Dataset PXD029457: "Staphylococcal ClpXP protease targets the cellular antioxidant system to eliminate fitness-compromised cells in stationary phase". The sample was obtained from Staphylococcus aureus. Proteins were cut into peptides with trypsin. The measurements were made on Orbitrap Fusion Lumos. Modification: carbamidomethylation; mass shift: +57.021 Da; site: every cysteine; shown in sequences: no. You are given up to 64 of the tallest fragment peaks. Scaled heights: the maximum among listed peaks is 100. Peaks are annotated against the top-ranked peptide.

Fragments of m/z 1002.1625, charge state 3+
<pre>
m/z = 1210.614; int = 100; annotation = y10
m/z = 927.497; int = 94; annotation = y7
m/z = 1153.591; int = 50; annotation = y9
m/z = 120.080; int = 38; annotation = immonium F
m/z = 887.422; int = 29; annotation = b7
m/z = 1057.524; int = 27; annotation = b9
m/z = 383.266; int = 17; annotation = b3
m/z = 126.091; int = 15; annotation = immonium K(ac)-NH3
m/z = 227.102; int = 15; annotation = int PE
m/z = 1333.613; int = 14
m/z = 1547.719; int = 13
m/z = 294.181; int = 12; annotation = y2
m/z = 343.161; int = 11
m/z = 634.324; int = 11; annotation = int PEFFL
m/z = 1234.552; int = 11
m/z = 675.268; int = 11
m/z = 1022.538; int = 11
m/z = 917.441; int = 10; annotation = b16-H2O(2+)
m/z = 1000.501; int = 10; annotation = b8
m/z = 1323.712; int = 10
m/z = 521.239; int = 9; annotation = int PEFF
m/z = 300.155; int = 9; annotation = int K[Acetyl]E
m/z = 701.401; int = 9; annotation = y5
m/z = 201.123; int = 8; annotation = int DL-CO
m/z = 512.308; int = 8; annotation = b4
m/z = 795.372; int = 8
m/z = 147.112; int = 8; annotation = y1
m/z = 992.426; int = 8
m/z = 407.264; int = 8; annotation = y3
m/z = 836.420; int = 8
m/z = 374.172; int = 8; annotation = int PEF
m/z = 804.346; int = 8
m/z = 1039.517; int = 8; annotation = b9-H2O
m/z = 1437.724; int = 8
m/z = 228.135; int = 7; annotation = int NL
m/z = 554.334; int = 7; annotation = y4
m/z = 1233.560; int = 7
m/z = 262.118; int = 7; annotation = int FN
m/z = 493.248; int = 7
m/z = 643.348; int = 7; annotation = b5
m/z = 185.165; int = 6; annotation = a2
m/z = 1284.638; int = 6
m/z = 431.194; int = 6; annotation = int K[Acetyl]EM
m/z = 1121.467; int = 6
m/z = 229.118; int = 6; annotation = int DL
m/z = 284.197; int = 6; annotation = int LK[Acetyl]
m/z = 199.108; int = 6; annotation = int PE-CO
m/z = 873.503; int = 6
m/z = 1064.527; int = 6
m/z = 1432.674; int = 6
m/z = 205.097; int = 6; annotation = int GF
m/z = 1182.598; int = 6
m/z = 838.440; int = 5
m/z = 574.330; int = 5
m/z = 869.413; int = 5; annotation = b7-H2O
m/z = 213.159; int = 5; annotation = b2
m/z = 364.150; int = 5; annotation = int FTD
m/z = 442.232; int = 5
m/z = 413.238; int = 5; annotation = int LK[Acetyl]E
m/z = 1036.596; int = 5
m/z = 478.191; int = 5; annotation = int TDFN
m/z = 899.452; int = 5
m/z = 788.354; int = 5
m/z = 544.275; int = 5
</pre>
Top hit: VLK[Acetyl]EMEDLGFTDFNLGPEPEFFLFK, probability 0.85; [Acetyl]-VLKEMEDLGFTDFNLGPEPEFFLFK, probability 0.05
Too few site-determining ions to place the modification firmly.
Elemental formula: C143H206N28O41S; Precursor error: +1.4 ppm; Cleavages seen: 15 of 24; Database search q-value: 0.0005